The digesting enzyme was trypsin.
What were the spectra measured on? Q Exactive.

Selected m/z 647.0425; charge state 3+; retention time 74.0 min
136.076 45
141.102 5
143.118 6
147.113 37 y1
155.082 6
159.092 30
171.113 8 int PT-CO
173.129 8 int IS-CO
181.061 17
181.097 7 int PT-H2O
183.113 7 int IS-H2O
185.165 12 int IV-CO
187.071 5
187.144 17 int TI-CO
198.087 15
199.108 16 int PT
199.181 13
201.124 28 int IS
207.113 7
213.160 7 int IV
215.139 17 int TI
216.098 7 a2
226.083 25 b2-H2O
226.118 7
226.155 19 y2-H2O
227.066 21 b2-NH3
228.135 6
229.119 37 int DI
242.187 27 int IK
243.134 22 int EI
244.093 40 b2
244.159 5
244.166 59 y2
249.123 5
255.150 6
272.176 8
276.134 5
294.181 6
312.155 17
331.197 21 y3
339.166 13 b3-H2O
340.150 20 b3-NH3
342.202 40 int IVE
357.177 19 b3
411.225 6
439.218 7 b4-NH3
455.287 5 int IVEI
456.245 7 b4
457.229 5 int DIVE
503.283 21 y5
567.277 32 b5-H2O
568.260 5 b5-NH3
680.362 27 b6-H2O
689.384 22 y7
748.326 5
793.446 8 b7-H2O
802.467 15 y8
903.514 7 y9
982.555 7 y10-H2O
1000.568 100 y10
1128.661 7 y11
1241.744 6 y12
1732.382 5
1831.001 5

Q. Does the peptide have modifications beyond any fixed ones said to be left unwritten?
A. No.

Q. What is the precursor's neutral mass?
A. That works out to 1938.106 Da: (m/z − 1.00728) × 3.

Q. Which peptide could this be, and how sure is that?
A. QDIVEIIKPTISVTASPK, 0.99

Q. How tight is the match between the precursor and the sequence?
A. Against the calculated m/z of 647.0419, the error is +1.0 ppm.

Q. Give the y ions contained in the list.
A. y1, y2, y3, y5, y7, y8, y9, y10, y11 and y12.

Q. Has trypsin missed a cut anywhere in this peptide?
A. Missed sites: 0.